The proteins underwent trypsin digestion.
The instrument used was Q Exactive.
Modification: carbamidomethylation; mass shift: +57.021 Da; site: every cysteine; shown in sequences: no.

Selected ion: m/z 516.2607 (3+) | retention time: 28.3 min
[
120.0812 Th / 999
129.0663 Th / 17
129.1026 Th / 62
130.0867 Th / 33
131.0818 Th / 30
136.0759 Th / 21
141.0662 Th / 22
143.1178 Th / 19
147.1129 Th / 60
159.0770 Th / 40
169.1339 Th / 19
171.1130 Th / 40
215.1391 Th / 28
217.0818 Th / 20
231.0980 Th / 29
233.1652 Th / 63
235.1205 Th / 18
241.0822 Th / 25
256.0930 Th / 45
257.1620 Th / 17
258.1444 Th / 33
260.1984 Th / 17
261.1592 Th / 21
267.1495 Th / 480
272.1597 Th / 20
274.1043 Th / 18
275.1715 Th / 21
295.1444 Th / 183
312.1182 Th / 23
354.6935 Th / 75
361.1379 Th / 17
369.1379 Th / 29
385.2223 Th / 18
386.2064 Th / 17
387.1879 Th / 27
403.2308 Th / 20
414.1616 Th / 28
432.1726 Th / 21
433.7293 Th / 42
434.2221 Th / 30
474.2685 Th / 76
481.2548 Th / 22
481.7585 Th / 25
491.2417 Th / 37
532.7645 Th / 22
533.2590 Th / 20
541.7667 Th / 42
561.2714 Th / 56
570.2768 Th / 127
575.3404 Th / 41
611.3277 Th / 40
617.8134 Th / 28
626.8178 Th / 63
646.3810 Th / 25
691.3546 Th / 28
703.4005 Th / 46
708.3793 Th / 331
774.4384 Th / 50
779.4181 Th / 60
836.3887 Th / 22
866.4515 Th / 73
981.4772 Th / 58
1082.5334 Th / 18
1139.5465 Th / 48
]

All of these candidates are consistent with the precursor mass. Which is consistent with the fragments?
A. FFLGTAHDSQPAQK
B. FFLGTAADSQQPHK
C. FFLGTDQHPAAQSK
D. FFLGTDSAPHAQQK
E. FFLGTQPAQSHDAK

Answer: D (FFLGTDSAPHAQQK).

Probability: 99%
Fragment ions:
120.0812,immonium F
267.1495,a2
708.3793,y6
295.1444,b2
570.2768,y11^2
474.2685,y4
354.6935,y6^2
866.4515,y8
233.1652,FL-28 internal
626.8178,y12^2
129.1026,y1-18
147.1129,y1
779.4181,y7
981.4772,y9
561.2714,y11-18^2
1139.5465,y11
256.0930,GTD-18 internal
433.7293,y8^2
541.7667,y10^2
171.1130,LG internal
159.0770,GT internal
611.3277,y5
491.2417,y9^2
130.0867,y1-17
258.1444,y2-17
434.2221,PHAQ internal
131.0818,GT-28 internal
691.3546,y6-17
617.8134,y12-18^2
387.1879,LGTD internal
532.7645,y10-18^2
141.0662,GT-18 internal
275.1715,y2
261.1592,FL internal
403.2308,y3
533.2590,y10-18^2 iso1
272.1597,LGT internal
217.0818,TD internal
143.1178,LG-28 internal
235.1205,PH internal
385.2223,y3-18
274.1043,GTD internal
1082.5334,y10
361.1379,GTDS internal
386.2064,y3-17
257.1620,y2-18